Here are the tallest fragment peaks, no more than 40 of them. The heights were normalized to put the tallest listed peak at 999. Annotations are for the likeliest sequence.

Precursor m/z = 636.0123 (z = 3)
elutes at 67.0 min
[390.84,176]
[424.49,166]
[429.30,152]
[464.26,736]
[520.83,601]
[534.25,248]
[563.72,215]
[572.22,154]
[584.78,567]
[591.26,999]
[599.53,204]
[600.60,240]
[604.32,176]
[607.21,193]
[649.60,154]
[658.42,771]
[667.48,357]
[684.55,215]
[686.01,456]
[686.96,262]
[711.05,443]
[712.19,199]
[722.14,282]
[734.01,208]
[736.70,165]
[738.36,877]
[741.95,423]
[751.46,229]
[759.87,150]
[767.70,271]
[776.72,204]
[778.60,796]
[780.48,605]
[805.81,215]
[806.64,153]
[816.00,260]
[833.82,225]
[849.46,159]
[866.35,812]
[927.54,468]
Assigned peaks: {"390.84": "b7(2+)", "464.26": "b8(2+)", "520.83": "b9(2+)", "534.25": "y4", "563.72": "y9(2+)", "584.78": "b10(2+)", "591.26": "y5", "649.60": "b11-18(2+)", "658.42": "b11(2+)", "667.48": "b6", "738.36": "y6", "751.46": "b13(2+)", "780.48": "b7", "816.00": "b14(2+)", "866.35": "y7", "927.54": "b8"}
Best hit: (+57.02)-LRSPGVLFLQFGEETR
Certainty: 0.50
Lower-ranked matches: n/a

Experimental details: Organisms in this study: Mus musculus and Rattus norvegicus. Recorded for this sample: material: brain membrane fraction; treatment: affinity purification with anti-RTN4R; method: Orbitrap Elite, CID top10. Digestion of the proteins employed trypsin. MS2 resolution: low (0.5 m/z tolerance).